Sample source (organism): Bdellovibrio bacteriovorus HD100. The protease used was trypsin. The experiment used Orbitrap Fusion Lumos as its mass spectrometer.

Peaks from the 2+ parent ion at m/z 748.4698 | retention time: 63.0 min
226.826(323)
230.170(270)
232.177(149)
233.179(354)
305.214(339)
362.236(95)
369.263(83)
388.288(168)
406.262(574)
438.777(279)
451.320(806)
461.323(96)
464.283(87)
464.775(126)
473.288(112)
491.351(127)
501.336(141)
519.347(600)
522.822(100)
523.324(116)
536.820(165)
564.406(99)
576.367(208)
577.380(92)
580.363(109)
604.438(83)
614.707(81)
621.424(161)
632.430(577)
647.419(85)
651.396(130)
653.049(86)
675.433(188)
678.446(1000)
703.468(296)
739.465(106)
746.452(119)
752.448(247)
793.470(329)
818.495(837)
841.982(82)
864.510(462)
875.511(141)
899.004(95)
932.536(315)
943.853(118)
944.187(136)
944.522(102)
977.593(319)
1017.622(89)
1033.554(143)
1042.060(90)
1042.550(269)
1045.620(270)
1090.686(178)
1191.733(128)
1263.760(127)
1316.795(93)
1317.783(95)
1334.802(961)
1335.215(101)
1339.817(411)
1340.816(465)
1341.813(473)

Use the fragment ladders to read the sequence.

Taking the precursor at m/z 748.4698 with its charge of 2+, we get a neutral mass of 1494.925 Da.

The y-ion series, read from the C-terminus, with a start of 19.018 (water plus a proton):
y1 451.320: +432.302 = K(+304.21)
y2 564.406: +113.086 = L/I
y3 621.424: +57.018 = G
y4 678.446: +57.022 = G
y5 793.470: +115.024 = D
y6 864.510: +71.040 = A
y7 977.593: +113.083 = L/I
y8 1090.686: +113.093 = L/I
Remainder from the last y ion to MH+: 405.25 = T with the terminal +304.21

b ions in order from the N-terminus, measured from a proton (1.007):
b1 406.262: +405.255 = T with the terminal +304.21
b2 519.347: +113.085 = L/I
b3 632.430: +113.083 = L/I
b4 703.468: +71.038 = A
b5 818.495: +115.027 = D
b6 875.511: +57.016 = G
b7 932.536: +57.025 = G
b8 1045.620: +113.084 = L/I
Taking water and the last b ion from MH+ leaves 432.30 = K(+304.21)

The match is [+304.2071]-TIIADGGIK[+304.2071] (calculated mass 1494.927 Da). These steps cannot tell L from I.

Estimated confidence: firm
Peaks accounted for: [(305.21, "cleaved tag"), (406.26, "b1+"), (451.32, "y1+"), (491.35, "a2+"), (501.34, "b2-H2O+"), (519.35, "b2+"), (564.41, "y2+"), (604.44, "a3+"), (621.42, "y3+"), (632.43, "b3+"), (678.45, "y4+"), (703.47, "b4+"), (739.47, "precursor-H2O++"), (793.47, "y5+"), (818.50, "b5+"), (864.51, "y6+"), (875.51, "b6+"), (932.54, "b7+"), (977.59, "y7+"), (1017.62, "a8+"), (1045.62, "b8+"), (1090.69, "y8+")]